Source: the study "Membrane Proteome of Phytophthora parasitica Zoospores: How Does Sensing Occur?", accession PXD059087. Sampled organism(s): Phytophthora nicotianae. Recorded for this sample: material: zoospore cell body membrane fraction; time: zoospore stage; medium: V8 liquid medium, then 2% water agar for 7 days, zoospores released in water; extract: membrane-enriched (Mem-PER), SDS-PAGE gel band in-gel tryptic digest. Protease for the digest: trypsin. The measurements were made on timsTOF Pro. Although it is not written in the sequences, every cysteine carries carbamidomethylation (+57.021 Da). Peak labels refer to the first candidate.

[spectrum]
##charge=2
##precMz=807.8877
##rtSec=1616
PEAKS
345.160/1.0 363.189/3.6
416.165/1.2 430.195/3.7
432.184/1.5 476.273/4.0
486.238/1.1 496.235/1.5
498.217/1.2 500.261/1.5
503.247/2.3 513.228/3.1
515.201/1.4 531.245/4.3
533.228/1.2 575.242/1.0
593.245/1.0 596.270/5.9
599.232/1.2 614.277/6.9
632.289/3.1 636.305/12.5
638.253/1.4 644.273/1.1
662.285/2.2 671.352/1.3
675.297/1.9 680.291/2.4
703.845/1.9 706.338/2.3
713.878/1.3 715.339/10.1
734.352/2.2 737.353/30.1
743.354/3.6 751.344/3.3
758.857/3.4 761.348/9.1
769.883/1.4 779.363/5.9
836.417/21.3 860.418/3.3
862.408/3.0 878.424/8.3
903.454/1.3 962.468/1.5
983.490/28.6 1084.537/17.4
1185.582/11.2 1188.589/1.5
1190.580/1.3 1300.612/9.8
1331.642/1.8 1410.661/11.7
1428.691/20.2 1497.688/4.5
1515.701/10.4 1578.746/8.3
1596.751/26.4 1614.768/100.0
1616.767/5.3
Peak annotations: 363.189 y3 | 430.195 b4 | 476.273 y4 | 503.247 a5 | 513.228 b5-H2O | 531.245 b5 | 614.277 b6-H2O | 632.289 b6 | 636.305 y5 | 737.353 y6 | 761.348 b7-H2O | 779.363 b7 | 836.417 y7 | 860.418 b8-H2O | 878.424 b8 | 983.490 y8 | 1084.537 y9 | 1185.582 y10 | 1300.612 y11 | 1410.661 y12-H2O | 1497.688 y13-H2O | 1515.701 y13 | 1614.768 parent
Match: VSQDTTFVTCLESK
Chance of being right: 99%
Modifications: only the fixed ones | Chemical formula: C68H111N17O26S | Calculated mass: 1613.7607 Da | Matched intensity: 71% | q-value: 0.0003 | Stretches of unproven order: S2-Q3, E12-K14